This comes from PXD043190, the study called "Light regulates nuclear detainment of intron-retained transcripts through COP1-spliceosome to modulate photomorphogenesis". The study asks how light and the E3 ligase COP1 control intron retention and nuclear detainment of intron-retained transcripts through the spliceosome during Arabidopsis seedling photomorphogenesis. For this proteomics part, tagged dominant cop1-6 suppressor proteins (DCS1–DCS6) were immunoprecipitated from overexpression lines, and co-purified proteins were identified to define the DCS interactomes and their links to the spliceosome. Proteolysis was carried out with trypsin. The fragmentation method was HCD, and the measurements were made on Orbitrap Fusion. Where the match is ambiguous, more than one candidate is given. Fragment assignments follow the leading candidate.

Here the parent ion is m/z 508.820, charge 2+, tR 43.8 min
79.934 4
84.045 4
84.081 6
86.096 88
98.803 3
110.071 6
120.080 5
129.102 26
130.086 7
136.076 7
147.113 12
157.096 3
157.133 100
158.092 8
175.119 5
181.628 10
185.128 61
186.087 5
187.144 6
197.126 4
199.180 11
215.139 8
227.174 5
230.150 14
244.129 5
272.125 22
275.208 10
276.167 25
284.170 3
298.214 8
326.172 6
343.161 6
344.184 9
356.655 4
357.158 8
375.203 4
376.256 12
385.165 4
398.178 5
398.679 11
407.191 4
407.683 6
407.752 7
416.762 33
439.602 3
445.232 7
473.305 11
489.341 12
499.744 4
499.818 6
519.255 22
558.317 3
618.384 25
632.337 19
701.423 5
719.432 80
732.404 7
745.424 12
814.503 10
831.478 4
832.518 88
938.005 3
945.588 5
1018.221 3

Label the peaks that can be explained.
- 147.113: y1
- 275.208: y2
- 376.256: y3
- 489.341: y4
- 618.384: y5
- 719.432: y6
- 832.518: y7
- 416.762: y7++
- 473.305: y8++
- 185.128: b2
- 298.214: b3
- 129.102: y1-H2O
- 130.086: y1-NH3
- 701.423: y6-H2O
- 814.503: y7-H2O
- 407.752: y7-H2O++
- 157.133: a2
- 499.818: parent-H2O++
- 187.144: internal-LT-CO
- 199.180: internal-LL-CO
- 215.139: internal-LT
- 227.174: internal-LL
- 230.150: internal-TK
- 326.172: internal-LTE-H2O
- 344.184: internal-LTE
- 445.232: internal-TELT
- 84.045: imm. E-H2O
- 84.081: imm. K-NH3
- 86.096: imm. L/I

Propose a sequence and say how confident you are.
#1 ALLTELTKK: very strong

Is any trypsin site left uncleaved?
1, on the C-terminal side of K8.

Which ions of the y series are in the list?
y1, y2, y3, y4, y5, y6, y7 and y8.

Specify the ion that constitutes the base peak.
The ion observed at m/z 157.133 is a2. It represents the first 2 residues (AL), charge 1+, minus CO.

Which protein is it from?
Cysteine-rich repeat secretory protein 38 (CRRSP38, Q9LRJ9), residues 166 to 174.